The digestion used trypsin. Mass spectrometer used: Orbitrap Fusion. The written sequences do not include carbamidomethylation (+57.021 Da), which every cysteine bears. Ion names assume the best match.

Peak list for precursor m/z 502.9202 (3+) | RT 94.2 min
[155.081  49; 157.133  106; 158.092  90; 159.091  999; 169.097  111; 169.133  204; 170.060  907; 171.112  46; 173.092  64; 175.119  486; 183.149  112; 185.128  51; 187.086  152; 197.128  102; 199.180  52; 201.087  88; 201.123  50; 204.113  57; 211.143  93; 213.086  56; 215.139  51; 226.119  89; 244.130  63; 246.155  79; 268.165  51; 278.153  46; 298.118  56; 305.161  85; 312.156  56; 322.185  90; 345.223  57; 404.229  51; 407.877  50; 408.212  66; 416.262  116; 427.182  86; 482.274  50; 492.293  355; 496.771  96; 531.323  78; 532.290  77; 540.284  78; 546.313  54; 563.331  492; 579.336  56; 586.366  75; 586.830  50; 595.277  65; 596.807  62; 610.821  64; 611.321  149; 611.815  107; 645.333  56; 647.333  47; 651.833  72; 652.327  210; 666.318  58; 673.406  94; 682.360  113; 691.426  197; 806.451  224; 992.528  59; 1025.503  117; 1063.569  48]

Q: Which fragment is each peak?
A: [(158.09, "y1-NH3"), (159.09, "imm W"), (171.11, "int(GI)"), (173.09, "int(EA-CO)"), (175.12, "y1"), (201.09, "int(EA)"), (244.13, "int(DK)"), (298.12, "b2-NH3"), (305.16, "y2-NH3"), (322.19, "y2"), (492.29, "y4"), (496.77, "y8++"), (532.29, "y9++"), (563.33, "y5"), (596.81, "y10++"), (651.83, "y11-H2O++"), (652.33, "y11-NH3++"), (691.43, "y6"), (806.45, "y7"), (992.53, "y8"), (1063.57, "y9")]

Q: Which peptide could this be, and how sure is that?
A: WQEAWDKAGIFR
Probability correct: 99%
Runners-up: none close
Likely interfering peptide: LPAPVDDIAAHLDR/3 at m/z 501.60, with b2 211.14, y4 540.28, y5 611.32, y6 682.36, y9 1025.50